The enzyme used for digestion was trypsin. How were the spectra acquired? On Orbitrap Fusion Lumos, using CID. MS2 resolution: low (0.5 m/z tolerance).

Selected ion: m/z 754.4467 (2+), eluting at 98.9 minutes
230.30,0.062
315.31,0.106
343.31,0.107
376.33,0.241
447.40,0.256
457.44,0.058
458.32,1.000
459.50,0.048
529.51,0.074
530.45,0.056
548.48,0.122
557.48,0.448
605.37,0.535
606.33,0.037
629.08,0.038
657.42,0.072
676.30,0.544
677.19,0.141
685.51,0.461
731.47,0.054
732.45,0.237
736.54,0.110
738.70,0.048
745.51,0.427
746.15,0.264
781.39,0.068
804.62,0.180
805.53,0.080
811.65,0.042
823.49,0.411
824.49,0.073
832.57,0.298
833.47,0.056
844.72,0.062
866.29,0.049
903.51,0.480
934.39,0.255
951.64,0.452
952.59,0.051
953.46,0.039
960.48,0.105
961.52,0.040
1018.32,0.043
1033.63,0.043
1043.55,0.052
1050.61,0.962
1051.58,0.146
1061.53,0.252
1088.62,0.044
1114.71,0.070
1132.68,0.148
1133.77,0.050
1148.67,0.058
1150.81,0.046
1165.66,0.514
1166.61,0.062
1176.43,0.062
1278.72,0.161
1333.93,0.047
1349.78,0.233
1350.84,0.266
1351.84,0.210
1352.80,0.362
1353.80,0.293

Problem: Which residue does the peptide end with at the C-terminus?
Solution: That is lysine (K).

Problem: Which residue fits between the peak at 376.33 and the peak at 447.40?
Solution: A residue mass of 71.04, that of alanine (A), matches the observed gap of 71.07.

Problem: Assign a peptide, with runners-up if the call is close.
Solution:
  (tmt)-LDVQFAGTAK(tmt) | very strong, 99%

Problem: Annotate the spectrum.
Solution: 458.32 b2; 1050.61 y8; 676.30 y5; 605.37 y4; 1165.66 y9; 903.51 b6; 685.51 b4; 951.64 y7; 557.48 b3; 745.51 p-H2O²⁺; 823.49 y6; 832.57 b5; 447.40 y2; 1061.53 b8; 376.33 y1; 1132.68 b9; 1051.58 y8 iso1; 677.19 y5 iso1; 548.48 y3; 343.31 b1; 315.31 a1; 960.48 b7; 529.51 a3; 824.49 y6 iso1; 657.42 a4; 1114.71 b9-H2O; 1166.61 y9 iso1; 1148.67 y9-NH3; 833.47 b5 iso1; 1043.55 b8-H2O; 952.59 y7 iso1; 1133.77 b9 iso1; 459.50 b2 iso1; 961.52 b7 iso1; 606.33 y4 iso1